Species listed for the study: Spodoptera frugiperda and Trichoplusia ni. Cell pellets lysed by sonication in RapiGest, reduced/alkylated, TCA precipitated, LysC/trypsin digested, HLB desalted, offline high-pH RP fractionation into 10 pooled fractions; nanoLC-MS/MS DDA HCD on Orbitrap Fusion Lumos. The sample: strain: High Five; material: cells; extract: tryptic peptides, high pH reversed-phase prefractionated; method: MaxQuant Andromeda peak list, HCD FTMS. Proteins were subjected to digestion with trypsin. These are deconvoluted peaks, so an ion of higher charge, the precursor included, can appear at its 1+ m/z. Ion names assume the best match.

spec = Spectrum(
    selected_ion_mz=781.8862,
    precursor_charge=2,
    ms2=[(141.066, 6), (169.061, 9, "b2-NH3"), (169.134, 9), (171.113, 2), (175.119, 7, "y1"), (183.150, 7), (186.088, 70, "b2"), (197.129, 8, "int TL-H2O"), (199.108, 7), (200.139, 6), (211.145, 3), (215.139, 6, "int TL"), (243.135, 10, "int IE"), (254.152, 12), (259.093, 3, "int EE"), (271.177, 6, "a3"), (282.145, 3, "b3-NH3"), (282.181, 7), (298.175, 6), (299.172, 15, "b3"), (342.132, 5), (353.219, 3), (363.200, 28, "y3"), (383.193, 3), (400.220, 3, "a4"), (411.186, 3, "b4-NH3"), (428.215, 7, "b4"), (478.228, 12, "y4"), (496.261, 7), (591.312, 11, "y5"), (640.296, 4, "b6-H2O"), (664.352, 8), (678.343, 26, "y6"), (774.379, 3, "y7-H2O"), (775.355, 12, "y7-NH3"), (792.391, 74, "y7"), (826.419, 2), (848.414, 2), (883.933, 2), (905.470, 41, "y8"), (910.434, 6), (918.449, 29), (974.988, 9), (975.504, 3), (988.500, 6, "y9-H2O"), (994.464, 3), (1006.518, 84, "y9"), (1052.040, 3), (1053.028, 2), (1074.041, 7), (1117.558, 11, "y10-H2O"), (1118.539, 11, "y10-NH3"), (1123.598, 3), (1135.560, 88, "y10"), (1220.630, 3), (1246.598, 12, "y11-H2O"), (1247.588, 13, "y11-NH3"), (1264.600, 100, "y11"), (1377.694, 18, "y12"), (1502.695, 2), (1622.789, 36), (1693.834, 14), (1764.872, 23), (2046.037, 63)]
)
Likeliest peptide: ANIEETLNSLDSTR, 0.99
Modifications: none; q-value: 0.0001; Source protein: Titin homolog (LOC113492311, A0A7E5VBA9); Location: 90-103; Organism: Trichoplusia ni; Observed mass: 1561.758 Da